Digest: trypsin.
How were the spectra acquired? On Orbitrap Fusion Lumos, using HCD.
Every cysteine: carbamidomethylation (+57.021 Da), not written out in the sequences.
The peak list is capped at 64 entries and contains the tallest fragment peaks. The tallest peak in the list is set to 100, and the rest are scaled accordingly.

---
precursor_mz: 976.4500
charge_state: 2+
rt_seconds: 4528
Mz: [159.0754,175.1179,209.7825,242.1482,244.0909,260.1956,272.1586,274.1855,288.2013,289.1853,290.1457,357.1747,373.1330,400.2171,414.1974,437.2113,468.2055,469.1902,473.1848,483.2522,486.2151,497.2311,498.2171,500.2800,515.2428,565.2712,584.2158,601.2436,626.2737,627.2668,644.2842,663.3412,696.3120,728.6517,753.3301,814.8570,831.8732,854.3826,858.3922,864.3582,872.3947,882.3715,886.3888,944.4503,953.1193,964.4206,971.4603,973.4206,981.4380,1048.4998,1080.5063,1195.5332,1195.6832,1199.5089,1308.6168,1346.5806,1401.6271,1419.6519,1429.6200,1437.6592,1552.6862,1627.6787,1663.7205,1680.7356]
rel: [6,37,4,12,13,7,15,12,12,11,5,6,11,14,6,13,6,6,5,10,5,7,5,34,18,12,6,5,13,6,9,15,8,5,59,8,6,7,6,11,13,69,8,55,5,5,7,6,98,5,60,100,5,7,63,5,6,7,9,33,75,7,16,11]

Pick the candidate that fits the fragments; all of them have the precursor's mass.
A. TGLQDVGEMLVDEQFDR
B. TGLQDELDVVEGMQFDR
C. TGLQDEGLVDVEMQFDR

B fits best.

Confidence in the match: secure
Explained peaks: 159.0754 [b2], 175.1179 [y1], 242.1482 [internal-LQ], 244.0909 [internal-QD], 272.1586 [b3], 290.1457 [y2], 357.1747 [internal-LQD], 373.1330 [internal-QDE], 400.2171 [b4], 414.1974 [internal-GLQD], 437.2113 [y3], 473.1848 [internal-DELD], 486.2151 [internal-LQDE], 497.2311 [b5-18], 498.2171 [b5-17], 515.2428 [b5], 565.2712 [y4], 626.2737 [b6-18], 644.2842 [b6], 696.3120 [y5], 753.3301 [y6], 831.8732 [y14-18(2+)], 854.3826 [b8-18], 864.3582 [y7-18], 872.3947 [b8], 882.3715 [y7], 964.4206 [y8-17], 971.4603 [b9], 981.4380 [y8], 1080.5063 [y9], 1195.5332 [y10], 1308.6168 [y11], 1419.6519 [y12-18], 1437.6592 [y12], 1552.6862 [y13], 1663.7205 [y14-17], 1680.7356 [y14]